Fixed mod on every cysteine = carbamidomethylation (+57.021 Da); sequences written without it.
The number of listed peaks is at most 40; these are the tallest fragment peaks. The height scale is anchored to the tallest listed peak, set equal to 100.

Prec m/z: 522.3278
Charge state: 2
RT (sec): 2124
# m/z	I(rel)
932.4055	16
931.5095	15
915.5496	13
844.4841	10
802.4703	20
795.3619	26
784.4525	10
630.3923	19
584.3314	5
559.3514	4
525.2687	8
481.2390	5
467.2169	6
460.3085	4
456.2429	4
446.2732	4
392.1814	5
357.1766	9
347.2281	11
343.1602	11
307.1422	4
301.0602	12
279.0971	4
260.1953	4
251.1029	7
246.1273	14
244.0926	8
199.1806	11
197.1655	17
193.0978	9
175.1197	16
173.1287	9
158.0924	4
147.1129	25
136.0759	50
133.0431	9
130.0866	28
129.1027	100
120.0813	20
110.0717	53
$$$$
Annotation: 147.1129 (y1 +K) | 260.1953 (y2 +L) | 347.2281 (y3 +S) | 460.3085 (y4 +I) | 802.4703 (y7 +IDN) | 915.5496 (y8 +I) | 584.3314 (b5) | 784.4525 (b7 +IS) | 129.1027 (y1-H2O) | 130.0866 (y1-NH3)
Putative peptide: KIIDNISLK 0.85; or EVKNIISIK 0.15
Another sequence also explains some of the peaks.
Formula: C47H86N12O14; Cleavages seen: 6 of 8; Measured neutral mass: 1042.641 Da; Residues whose order the peaks leave open: I3-N5
Apparently also in the isolation window: ISDVAITAVR, 2+, precursor 522.81. Ions: 175.1197 (y1) | 446.2732 (y4) | 559.3514 (y5) | 630.3923 (y6) | 844.4841 (y8)

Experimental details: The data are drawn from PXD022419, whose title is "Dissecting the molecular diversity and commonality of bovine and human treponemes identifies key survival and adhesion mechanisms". Sample details: organism: Treponema pedis; material: cell pellet. Protein cleavage by trypsin. The instrument in this experiment was Q Exactive.